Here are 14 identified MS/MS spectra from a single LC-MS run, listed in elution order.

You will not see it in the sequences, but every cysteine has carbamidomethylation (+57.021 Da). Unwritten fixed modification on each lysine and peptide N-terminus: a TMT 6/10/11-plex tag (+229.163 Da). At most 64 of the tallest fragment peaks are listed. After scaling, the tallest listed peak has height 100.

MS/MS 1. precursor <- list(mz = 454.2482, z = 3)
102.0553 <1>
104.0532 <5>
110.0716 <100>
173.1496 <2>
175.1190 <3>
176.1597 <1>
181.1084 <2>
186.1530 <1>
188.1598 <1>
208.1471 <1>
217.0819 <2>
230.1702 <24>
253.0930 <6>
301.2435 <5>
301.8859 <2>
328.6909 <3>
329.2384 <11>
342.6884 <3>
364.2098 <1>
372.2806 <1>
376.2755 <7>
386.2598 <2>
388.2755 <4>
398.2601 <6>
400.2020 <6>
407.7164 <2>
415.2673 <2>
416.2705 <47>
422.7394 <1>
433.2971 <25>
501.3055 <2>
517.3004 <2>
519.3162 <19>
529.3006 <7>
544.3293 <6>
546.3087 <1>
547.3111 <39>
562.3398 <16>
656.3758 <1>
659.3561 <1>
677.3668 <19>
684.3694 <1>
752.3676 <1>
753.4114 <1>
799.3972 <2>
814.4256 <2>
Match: VSMHDEGK - very strong, 99%
Annotated peaks: 102.06: immonium E | 104.05: immonium M | 110.07: immonium H | 230.17: intact tag | 253.09: internal-HD | 301.24: a1 | 329.24: b1 | 342.69: b4(2+) | 376.28: y1 | 388.28: a2 | 398.26: b2-18 | 400.20: b5(2+) | 407.72: y5(2+) | 416.27: b2 | 433.30: y2 | 519.32: a3 | 529.30: b3-18 | 544.33: y3-18 | 547.31: b3 | 562.34: y3 | 656.38: a4 | 659.36: y4-18 | 677.37: y4 | 684.37: b4 | 799.40: b5 | 814.43: y5

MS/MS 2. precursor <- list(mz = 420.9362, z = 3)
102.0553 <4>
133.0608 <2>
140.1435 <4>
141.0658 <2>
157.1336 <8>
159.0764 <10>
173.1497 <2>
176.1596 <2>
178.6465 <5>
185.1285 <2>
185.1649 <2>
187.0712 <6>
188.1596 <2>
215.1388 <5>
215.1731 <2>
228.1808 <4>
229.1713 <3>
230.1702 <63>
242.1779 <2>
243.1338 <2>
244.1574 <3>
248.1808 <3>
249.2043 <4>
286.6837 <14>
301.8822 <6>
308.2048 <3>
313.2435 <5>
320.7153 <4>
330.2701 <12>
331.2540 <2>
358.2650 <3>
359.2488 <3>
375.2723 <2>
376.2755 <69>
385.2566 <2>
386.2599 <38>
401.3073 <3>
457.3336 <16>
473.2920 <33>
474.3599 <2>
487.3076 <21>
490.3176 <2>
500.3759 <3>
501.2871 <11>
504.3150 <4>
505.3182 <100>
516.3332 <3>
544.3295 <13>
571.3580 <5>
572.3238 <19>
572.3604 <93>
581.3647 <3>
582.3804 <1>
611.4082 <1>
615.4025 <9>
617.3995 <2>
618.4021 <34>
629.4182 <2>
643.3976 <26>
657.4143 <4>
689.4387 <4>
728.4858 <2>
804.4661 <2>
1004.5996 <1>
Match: LQTAIEK - strong, 85%; else LQTALEK - very weak, 5%
Mass alone cannot separate the I and L versions.
Annotated peaks for the leading candidate: 102.06: immonium E | 157.13: internal-AI-28 | 185.13: internal-AI | 215.14: internal-IE-28 | 230.17: intact tag | 243.13: internal-IE | 244.16: y2-18(2+) | 358.27: y1-18 | 359.25: y1-17 | 376.28: y1 | 487.31: y2-18 | 505.32: y2 | 572.36: b3 | 615.40: a4 | 618.40: y3 | 643.40: b4 | 689.44: y4

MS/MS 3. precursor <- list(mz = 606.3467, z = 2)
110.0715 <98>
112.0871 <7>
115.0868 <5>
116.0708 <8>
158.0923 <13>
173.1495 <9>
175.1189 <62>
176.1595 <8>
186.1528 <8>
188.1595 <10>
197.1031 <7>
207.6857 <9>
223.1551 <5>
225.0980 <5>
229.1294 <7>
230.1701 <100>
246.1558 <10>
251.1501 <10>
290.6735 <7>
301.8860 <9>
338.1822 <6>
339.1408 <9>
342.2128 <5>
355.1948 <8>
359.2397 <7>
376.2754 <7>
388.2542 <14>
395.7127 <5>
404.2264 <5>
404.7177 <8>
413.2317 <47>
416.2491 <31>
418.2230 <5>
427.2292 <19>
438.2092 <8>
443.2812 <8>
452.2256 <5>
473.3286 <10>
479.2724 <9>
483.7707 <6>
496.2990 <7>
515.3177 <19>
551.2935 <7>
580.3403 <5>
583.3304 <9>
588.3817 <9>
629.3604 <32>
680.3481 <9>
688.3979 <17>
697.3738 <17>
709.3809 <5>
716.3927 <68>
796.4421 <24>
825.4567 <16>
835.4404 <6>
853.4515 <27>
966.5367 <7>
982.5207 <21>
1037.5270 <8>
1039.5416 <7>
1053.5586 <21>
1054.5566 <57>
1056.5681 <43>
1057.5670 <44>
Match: WVNSHLAR - very strong, 99%
Annotated peaks: 110.07: immonium H | 112.09: immonium R-17 | 158.09: y1-17 | 175.12: y1 | 197.10: internal-SH-28 | 223.16: internal-HL-28 | 225.10: internal-SH | 229.13: y2-17 | 230.17: intact tag | 246.16: y2 | 251.15: internal-HL | 338.18: internal-SHL | 339.14: internal-NSH | 342.21: y3-17 | 359.24: y3 | 388.25: a1 | 416.25: b1 | 418.22: b5-18(2+) | 427.23: b5(2+) | 438.21: internal-VNSH | 452.23: internal-NSHL | 479.27: y4-17 | 483.77: b6(2+) | 496.30: y4 | 515.32: b2 | 583.33: y5 | 629.36: b3 | 680.35: y6-17 | 688.40: a4 | 697.37: y6 | 716.39: b4 | 796.44: y7 | 825.46: a5 | 835.44: b5-18 | 853.45: b5 | 966.54: b6

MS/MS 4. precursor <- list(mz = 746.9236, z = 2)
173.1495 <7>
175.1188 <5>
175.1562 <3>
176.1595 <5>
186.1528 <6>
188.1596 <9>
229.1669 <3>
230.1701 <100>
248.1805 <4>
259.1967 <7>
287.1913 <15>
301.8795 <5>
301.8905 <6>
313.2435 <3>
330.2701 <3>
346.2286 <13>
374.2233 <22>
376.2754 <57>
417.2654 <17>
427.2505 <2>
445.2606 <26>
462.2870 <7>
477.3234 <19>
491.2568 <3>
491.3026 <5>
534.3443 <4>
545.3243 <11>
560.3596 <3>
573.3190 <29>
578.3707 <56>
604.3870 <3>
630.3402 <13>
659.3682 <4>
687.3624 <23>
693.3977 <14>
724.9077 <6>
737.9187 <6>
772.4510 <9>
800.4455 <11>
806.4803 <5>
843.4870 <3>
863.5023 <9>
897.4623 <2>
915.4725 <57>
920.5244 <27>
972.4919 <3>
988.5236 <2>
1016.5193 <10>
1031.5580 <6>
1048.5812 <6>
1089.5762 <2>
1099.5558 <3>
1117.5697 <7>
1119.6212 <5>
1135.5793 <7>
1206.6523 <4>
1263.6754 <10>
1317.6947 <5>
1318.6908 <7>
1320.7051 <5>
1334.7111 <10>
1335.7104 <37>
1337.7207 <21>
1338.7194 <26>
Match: GSAQGGLDTTK - very strong, 99%
Annotated peaks: 230.17: intact tag | 259.20: a1 | 287.19: b1 | 346.23: a2 | 374.22: b2 | 376.28: y1 | 417.27: a3 | 427.25: b3-18 | 445.26: b3 | 477.32: y2 | 545.32: a4 | 560.36: y3-18 | 573.32: b4 | 578.37: y3 | 630.34: b5 | 659.37: a6 | 687.36: b6 | 693.40: y4 | 737.92: precursor-18(2+) | 772.45: a7 | 800.45: b7 | 806.48: y5 | 863.50: y6 | 897.46: b8-18 | 915.47: b8 | 920.52: y7 | 988.52: a9 | 1016.52: b9 | 1031.56: y8-17 | 1048.58: y8 | 1089.58: a10 | 1099.56: b10-18 | 1117.57: b10 | 1119.62: y9 | 1206.65: y10

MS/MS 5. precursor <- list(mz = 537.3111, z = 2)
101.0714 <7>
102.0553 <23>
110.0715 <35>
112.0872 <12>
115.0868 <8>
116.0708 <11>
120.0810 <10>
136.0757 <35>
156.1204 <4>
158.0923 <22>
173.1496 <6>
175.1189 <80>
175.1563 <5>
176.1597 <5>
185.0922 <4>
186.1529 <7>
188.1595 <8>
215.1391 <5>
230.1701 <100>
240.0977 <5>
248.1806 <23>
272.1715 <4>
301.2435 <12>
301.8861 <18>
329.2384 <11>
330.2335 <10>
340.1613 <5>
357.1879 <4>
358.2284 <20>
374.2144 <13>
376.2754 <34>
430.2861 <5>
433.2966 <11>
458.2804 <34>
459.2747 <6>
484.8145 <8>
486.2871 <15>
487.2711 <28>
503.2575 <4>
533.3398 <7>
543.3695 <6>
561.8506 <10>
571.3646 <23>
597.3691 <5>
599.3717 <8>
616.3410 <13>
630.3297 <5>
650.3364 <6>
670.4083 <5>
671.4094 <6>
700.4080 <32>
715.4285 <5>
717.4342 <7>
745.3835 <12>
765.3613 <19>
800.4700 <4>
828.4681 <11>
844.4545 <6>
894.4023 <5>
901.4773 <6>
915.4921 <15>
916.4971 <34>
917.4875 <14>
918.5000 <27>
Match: VEIEQAR - very strong, 99%
Annotated peaks: 101.07: immonium Q | 102.06: immonium E | 112.09: immonium R-17 | 158.09: y1-17 | 175.12: y1 | 230.17: intact tag | 301.24: a1 | 329.24: b1 | 357.19: y3-17 | 374.21: y3 | 430.29: a2 | 458.28: b2 | 503.26: y4 | 543.37: a3 | 571.36: b3 | 616.34: y5 | 700.41: b4 | 745.38: y6 | 800.47: a5 | 828.47: b5

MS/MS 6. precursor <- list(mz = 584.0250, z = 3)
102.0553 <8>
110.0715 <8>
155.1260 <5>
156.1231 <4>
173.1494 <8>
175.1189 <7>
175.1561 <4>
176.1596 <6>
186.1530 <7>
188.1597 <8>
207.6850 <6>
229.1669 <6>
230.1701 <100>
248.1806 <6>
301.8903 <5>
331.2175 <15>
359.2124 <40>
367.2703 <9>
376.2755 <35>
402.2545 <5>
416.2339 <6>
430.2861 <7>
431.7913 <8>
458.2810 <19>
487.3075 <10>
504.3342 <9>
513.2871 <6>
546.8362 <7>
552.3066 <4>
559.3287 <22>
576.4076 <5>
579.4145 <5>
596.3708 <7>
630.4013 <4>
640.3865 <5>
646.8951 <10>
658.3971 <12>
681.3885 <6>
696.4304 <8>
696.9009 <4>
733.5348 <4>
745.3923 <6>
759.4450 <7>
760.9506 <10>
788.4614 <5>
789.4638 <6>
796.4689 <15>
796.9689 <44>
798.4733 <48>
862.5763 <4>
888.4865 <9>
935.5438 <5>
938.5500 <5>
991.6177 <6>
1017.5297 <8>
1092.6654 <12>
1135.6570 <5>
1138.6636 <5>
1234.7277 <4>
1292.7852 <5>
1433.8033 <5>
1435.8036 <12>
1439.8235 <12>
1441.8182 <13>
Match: EVTVTEEKK - very strong, 99%
Annotated peaks: 102.06: immonium E | 230.17: intact tag | 331.22: a1 | 359.21: b1 | 367.27: y2(2+) | 376.28: y1 | 430.29: a2 | 431.79: y3(2+) | 458.28: b2 | 487.31: y4-18(2+) | 546.84: y5(2+) | 559.33: b3 | 596.37: y6(2+) | 630.40: a4 | 640.39: b4-18 | 646.90: y7(2+) | 658.40: b4 | 696.43: y8(2+) | 733.53: y2 | 759.45: b5 | 862.58: y3 | 888.49: b6 | 991.62: y4 | 1017.53: b7 | 1092.67: y5 | 1292.79: y7

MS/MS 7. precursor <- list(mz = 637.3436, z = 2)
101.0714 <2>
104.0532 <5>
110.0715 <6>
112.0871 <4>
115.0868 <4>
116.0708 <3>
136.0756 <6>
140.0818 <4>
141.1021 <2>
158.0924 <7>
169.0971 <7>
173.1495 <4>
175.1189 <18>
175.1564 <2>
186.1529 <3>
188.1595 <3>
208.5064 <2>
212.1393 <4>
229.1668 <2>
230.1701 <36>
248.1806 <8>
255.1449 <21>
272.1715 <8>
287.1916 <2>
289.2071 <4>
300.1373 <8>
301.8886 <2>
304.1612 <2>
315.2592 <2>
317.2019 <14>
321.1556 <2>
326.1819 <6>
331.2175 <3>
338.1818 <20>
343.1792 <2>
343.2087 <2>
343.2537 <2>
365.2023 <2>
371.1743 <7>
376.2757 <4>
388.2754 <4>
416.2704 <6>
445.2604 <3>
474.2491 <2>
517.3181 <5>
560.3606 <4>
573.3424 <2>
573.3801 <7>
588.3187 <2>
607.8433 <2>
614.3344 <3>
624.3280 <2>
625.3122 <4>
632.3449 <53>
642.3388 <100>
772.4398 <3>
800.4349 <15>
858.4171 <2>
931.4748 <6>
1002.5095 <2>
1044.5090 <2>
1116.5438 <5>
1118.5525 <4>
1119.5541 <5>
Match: SVTDPAMAPR - very strong, 99%
Annotated peaks: 104.05: immonium M | 112.09: immonium R-17 | 141.10: internal-PA-28 | 158.09: y1-17 | 169.10: internal-PA | 175.12: y1 | 230.17: intact tag | 255.14: y2-17 | 272.17: y2 | 289.21: a1 | 300.14: internal-PAM | 317.20: b1 | 326.18: y3-17 | 343.21: y3 | 371.17: internal-PAMA | 388.28: a2 | 416.27: b2 | 474.25: y4 | 517.32: b3 | 614.33: b4-18 | 625.31: y6-17 | 632.34: b4 | 642.34: y6 | 772.44: a6 | 800.43: b6 | 858.42: y8 | 931.47: b7 | 1002.51: b8

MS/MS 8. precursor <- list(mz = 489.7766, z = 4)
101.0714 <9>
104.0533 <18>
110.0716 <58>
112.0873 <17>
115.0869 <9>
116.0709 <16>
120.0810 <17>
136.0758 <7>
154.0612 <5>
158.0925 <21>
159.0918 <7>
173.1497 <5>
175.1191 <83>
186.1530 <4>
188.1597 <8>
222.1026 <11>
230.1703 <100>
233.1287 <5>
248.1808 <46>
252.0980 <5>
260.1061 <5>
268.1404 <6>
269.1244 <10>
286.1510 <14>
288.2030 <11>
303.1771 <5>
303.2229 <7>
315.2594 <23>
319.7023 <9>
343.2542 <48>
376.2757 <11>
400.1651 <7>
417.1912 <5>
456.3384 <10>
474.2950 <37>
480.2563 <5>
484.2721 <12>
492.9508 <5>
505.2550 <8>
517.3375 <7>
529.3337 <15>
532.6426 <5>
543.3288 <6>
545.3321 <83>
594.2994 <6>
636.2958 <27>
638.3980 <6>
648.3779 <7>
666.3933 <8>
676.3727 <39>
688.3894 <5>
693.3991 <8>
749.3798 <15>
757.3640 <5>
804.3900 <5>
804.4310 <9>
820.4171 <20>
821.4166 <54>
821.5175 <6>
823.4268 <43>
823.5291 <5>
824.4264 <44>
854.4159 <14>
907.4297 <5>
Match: DRPFKPYNFSAR - strong, 90%
Annotated peaks: 112.09: immonium R-17 | 120.08: immonium F | 136.08: immonium Y | 158.09: y1-17 | 175.12: y1 | 230.17: intact tag | 480.26: y4 | 484.27: b2-17 | 492.95: b8(3+) | 543.33: b5-17(2+) | 594.30: y5 | 757.36: y6 | 854.42: y7

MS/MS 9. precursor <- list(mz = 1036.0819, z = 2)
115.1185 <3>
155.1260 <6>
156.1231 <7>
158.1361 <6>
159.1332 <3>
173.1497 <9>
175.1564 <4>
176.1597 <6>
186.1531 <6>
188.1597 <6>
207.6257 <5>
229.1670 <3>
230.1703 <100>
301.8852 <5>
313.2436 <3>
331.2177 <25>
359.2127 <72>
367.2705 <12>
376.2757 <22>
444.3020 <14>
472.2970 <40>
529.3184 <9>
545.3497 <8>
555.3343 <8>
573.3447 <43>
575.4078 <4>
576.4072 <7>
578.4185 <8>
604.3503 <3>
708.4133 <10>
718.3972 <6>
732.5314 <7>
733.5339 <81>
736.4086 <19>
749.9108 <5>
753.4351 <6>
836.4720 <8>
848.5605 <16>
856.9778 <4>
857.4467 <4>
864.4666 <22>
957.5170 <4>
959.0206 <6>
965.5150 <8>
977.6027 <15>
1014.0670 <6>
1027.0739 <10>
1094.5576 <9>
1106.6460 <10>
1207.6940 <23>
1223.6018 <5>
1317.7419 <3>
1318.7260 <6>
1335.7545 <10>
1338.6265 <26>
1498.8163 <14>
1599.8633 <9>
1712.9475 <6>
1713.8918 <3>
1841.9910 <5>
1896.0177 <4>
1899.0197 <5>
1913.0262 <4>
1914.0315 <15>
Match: ELTYQTEEDKK - very strong, 99%
Annotated peaks: 230.17: intact tag | 331.22: a1 | 359.21: b1 | 376.28: y1 | 444.30: a2 | 472.30: b2 | 545.35: a3 | 555.33: b3-18 | 573.34: b3 | 604.35: y6(2+) | 708.41: a4 | 718.40: b4-18 | 733.53: y2 | 736.41: b4 | 749.91: y8(2+) | 836.47: a5 | 848.56: y3 | 856.98: y10(2+) | 864.47: b5 | 965.52: b6 | 977.60: y4 | 1027.07: precursor-18(2+) | 1094.56: b7 | 1106.65: y5 | 1207.69: y6 | 1223.60: b8 | 1317.74: y7-18 | 1318.73: y7-17 | 1335.75: y7 | 1338.63: b9 | 1498.82: y8 | 1599.86: y9 | 1712.95: y10

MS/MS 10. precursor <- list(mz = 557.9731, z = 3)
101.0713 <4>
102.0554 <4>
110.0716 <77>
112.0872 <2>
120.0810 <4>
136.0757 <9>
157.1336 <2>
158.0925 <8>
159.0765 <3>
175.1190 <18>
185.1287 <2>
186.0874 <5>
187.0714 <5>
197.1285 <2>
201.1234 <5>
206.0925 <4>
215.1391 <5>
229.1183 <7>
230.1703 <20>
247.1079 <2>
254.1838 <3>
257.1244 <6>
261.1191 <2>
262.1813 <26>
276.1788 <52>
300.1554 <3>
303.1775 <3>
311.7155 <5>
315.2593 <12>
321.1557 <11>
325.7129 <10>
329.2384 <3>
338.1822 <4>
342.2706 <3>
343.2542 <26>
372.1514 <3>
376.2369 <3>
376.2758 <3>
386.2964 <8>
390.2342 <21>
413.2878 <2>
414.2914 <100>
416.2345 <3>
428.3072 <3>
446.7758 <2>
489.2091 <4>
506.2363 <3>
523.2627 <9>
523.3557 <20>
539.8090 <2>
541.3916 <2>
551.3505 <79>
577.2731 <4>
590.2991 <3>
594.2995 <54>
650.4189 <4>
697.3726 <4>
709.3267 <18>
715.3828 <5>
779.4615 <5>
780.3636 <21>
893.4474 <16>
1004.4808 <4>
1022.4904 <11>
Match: IAHVELADAGQYR - very strong, 99%
Annotated peaks: 101.07: immonium Q | 102.06: immonium E | 110.07: immonium H | 112.09: immonium R-17 | 136.08: immonium Y | 157.13: internal-LA-28 | 158.09: y1-17 | 159.08: internal-AD-28 | 175.12: y1 | 185.13: internal-LA | 186.09: internal-GQ | 187.07: internal-AD | 201.12: internal-VE-28 | 229.12: internal-VE | 230.17: intact tag | 257.12: internal-AGQ | 276.18: b3(2+) | 300.16: internal-LAD | 315.26: a1 | 321.16: y2-17 | 325.71: b4(2+) | 338.18: y2 | 343.25: b1 | 372.15: internal-DAGQ | 386.30: a2 | 390.23: b5(2+) | 414.29: b2 | 446.78: b6(2+) | 506.24: y4-17 | 523.26: y4 | 523.36: a3 | 539.81: b8(2+) | 551.35: b3 | 577.27: y5-17 | 594.30: y5 | 650.42: b4 | 709.33: y6 | 779.46: b5 | 780.36: y7 | 893.45: y8 | 1004.48: y9-18 | 1022.49: y9

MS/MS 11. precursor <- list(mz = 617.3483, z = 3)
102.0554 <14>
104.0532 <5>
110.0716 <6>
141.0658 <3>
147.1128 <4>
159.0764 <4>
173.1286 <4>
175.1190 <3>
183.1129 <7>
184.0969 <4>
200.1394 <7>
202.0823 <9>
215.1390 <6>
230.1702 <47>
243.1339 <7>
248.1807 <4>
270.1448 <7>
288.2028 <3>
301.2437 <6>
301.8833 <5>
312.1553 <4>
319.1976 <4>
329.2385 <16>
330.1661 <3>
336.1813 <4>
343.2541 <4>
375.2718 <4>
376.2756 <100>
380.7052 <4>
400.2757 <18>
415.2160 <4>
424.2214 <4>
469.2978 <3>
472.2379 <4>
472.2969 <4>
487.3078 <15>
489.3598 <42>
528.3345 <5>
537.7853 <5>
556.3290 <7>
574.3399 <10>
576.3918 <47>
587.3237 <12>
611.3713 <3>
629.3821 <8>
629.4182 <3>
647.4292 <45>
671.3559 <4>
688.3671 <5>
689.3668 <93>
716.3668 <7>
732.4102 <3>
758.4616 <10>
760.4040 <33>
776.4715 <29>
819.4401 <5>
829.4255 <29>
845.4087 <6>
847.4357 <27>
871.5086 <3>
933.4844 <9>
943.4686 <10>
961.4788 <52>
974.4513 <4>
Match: VASSDASNIEASIK - very strong, 99%
Annotated peaks: 102.06: immonium E | 141.07: internal-AS-18 | 159.08: internal-AS | 202.08: internal-SN | 215.14: internal-IE-28 | 230.17: intact tag | 243.13: internal-IE | 301.24: a1 | 329.24: b1 | 376.28: y1 | 400.28: b2 | 469.30: b3-18 | 487.31: b3 | 489.36: y2 | 556.33: b4-18 | 574.34: b4 | 576.39: y3 | 629.42: y4-18 | 647.43: y4 | 671.36: b5-18 | 689.37: b5 | 732.41: a6 | 758.46: y5-18 | 760.40: b6 | 776.47: y5 | 819.44: a7 | 829.43: b7-18 | 847.44: b7 | 933.48: a8 | 943.47: b8-18 | 961.48: b8

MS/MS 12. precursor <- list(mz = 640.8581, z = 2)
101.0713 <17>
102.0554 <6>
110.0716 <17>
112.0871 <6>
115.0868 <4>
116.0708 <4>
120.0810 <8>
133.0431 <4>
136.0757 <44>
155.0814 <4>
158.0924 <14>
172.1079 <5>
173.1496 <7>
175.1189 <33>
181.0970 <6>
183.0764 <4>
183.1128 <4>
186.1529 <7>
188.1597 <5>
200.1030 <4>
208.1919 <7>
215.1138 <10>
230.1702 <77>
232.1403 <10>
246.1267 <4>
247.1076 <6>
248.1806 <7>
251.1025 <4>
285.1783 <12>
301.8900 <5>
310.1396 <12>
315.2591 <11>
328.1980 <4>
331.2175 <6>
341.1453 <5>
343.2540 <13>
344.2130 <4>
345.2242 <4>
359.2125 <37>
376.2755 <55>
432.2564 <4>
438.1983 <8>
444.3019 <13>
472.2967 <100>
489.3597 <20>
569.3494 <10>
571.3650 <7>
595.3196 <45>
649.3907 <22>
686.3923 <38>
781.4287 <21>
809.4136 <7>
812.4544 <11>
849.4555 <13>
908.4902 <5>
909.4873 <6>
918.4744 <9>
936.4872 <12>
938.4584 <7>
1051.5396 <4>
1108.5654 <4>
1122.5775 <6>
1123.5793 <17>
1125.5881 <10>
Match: LEVDYSIGR - very strong, 99%
Annotated peaks: 102.06: immonium E | 112.09: immonium R-17 | 136.08: immonium Y | 158.09: y1-17 | 175.12: y1 | 215.11: y2-17 | 230.17: intact tag | 232.14: y2 | 251.10: internal-YS | 315.26: a1 | 328.20: y3-17 | 343.25: b1 | 345.22: y3 | 432.26: y4 | 444.30: a2 | 472.30: b2 | 571.37: b3 | 595.32: y5 | 686.39: b4 | 809.41: y7 | 849.46: b5 | 908.49: a6 | 918.47: b6-18 | 936.49: b6 | 938.46: y8

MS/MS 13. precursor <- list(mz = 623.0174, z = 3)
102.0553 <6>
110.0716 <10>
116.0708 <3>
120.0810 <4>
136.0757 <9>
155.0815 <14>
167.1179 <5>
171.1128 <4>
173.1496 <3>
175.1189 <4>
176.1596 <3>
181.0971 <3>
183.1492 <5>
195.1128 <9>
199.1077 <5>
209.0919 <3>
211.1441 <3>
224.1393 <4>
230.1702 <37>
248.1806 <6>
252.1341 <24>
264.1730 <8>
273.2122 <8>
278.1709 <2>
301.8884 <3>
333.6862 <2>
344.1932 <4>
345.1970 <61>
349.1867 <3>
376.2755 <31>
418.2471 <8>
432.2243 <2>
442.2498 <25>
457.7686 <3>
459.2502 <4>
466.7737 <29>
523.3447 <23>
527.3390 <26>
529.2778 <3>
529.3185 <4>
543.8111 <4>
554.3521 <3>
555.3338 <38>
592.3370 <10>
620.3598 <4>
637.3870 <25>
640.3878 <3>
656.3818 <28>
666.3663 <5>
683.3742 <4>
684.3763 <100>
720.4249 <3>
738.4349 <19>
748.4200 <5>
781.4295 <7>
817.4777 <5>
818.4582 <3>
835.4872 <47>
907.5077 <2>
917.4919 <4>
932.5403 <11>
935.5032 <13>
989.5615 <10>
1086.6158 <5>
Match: DPIEPPGPPTNFK - very strong, 99%
Annotated peaks: 102.06: immonium E | 120.08: immonium F | 155.08: internal-PG | 167.12: internal-PP-28 | 171.11: internal-PT-28 | 181.10: internal-PT-18 | 183.15: internal-PI-28 | 195.11: internal-PP | 199.11: internal-PT | 211.14: internal-PI | 230.17: intact tag | 252.13: internal-PPG | 345.20: b1 | 349.19: internal-PPGP | 376.28: y1 | 418.25: y5(2+) | 442.25: b2 | 457.77: y6-18(2+) | 466.77: y6(2+) | 523.34: y2 | 527.34: a3 | 543.81: y8(2+) | 555.33: b3 | 592.34: y9(2+) | 620.36: y3-17 | 637.39: y3 | 656.38: a4 | 666.37: b4-18 | 684.38: b4 | 720.42: y4-18 | 738.43: y4 | 781.43: b5 | 817.48: y5-18 | 818.46: y5-17 | 835.49: y5 | 907.51: a7 | 917.49: b7-18 | 932.54: y6 | 935.50: b7 | 989.56: y7 | 1086.62: y8

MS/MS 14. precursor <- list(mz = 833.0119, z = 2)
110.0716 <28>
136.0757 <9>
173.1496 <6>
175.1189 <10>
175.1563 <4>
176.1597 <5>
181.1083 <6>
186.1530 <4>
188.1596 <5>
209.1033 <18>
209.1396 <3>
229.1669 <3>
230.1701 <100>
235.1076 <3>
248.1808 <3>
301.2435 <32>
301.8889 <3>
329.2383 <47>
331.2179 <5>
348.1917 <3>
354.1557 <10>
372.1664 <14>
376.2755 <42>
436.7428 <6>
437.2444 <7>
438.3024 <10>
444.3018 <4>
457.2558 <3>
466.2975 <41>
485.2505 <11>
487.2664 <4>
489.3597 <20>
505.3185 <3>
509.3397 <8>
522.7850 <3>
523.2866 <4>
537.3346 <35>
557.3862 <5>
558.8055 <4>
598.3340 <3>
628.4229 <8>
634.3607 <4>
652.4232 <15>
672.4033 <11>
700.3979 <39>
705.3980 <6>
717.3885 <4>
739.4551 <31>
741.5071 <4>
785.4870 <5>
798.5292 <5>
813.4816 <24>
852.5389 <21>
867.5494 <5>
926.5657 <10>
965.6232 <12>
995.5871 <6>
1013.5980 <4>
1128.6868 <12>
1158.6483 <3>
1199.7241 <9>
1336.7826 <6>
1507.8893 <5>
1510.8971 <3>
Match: VHAYIISYLK - very strong, 99%
Annotated peaks: 110.07: immonium H | 136.08: immonium Y | 181.11: internal-HA-28 | 209.10: internal-HA | 230.17: intact tag | 235.11: internal-AY | 301.24: a1 | 329.24: b1 | 348.19: internal-AYI | 372.17: internal-HAY | 376.28: y1 | 438.30: a2 | 466.30: b2 | 485.25: internal-HAYI | 489.36: y2 | 509.34: a3 | 537.33: b3 | 652.42: y3 | 672.40: a4 | 700.40: b4 | 739.46: y4 | 785.49: a5 | 813.48: b5 | 852.54: y5 | 926.57: b6 | 965.62: y6 | 995.59: b7-18 | 1013.60: b7 | 1128.69: y7 | 1158.65: b8-18 | 1199.72: y8 | 1336.78: y9

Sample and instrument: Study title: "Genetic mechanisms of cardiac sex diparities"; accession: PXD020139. The sample under study is from Mus musculus. The study examines sex differences in mouse heart proteomes across the genetically diverse Collaborative Cross founder strains, in four core genotypes mice separating hormonal from chromosomal effects, and in embryonic day 9.5 hearts. Adult hearts were quantified with TMT 10-plex sets mixing sexes and strains or genotypes; embryonic hearts were analysed label-free. Sample conditions: material: heart; mixed conditions: sexes and strains or genotypes in one TMT set; fraction: 3. Protein cleavage by trypsin. Peptides were fragmented with HCD and the spectra were recorded on Q Exactive HF.